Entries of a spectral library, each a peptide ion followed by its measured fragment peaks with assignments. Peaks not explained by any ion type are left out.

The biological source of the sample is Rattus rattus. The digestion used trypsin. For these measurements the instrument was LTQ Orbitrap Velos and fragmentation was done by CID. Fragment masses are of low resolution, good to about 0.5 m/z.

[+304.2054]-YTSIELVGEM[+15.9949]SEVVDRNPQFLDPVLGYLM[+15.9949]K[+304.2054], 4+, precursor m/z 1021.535
451.37 [14] [y1]
598.46 [18] [y2]
621.10 [18] [y8 2+]
711.53 [23] [y3]
712.63 [7] [y3 iso1]
872.78 [30] [y12 2+]
874.63 [30] [y4]
875.62 [8] [y4 iso1]
898.63 [12] [b5]
931.64 [86] [y5]
932.63 [41] [y5 iso1]
1044.83 [19] [y6]
1045.80 [9] [y6 iso1]
1065.39 [40] [b16 2+]
1110.63 [28] [b7]
1111.71 [10] [b7 iso1]
1122.30 [91] [b17 2+]
1125.72 [7] [y7-H2O]
1143.83 [7] [y7]
1234.84 [27] [b19 2+]
1240.80 [31] [y8]
1241.74 [25] [y8 iso1]
1308.48 [22] [b20 2+]
1355.80 [19] [y9]
1356.81 [15] [y9 iso1]
1364.94 [56] [b21 2+]
1422.49 [100] [b22 2+]
1520.59 [13] [b24 2+]
1577.06 [9] [b25 2+]
Confidence: 99%

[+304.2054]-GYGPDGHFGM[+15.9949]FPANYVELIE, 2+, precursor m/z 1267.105
497.37 [7] [a2]
525.29 [8] [b2]
582.32 [6] [b3]
744.01 [7] [b11 2+]
794.51 [59] [b5]
795.47 [15] [b5 iso1]
851.56 [5] [b6]
884.98 [10] [b14 2+]
960.58 [5] [a7]
966.50 [20] [b15 2+]
988.60 [24] [b7]
989.59 [8] [b7 iso1]
1016.34 [34] [b16 2+]
1047.58 [6] [y9]
1080.85 [100] [b17 2+]
1107.66 [6] [a8]
1135.58 [21] [b8]
1136.97 [42] [b18 2+]
1193.91 [35] [b19 2+]
1194.67 [9] [y10]
1339.61 [13] [b10]
1340.67 [8] [b10 iso1]
1458.67 [6] [a11]
1486.69 [43] [b11]
1487.65 [27] [b11 iso1]
1654.79 [7] [b13]
1655.78 [6] [b13 iso1]
1739.86 [18] [y15]
1740.89 [16] [y15 iso1]
Confidence: 99%

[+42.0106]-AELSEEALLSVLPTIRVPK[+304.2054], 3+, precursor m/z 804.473
402.34 [3] [y4 2+]
443.19 [1] [b4]
451.36 [1] [y1]
548.40 [9] [y2]
549.44 [2] [y2 iso1]
558.02 [100] [y7 2+]
664.19 [25] [y9 2+]
701.36 [3] [b6]
707.72 [40] [y10 2+]
764.22 [17] [y11 2+]
772.33 [8] [b7]
773.36 [3] [b7 iso1]
820.85 [7] [y12 2+]
885.45 [14] [b8]
886.47 [5] [b8 iso1]
920.88 [3] [y14 2+]
998.51 [15] [b9]
999.59 [8] [b9 iso1]
1085.58 [9] [b10]
1086.60 [6] [b10 iso1]
1166.57 [17] [b11-H2O]
1167.61 [8] [b11-H2O iso1]
1184.64 [2] [b11]
1185.58 [1] [b11 iso1]
1297.66 [22] [b12]
1298.69 [18] [b12 iso1]
Confidence: 99%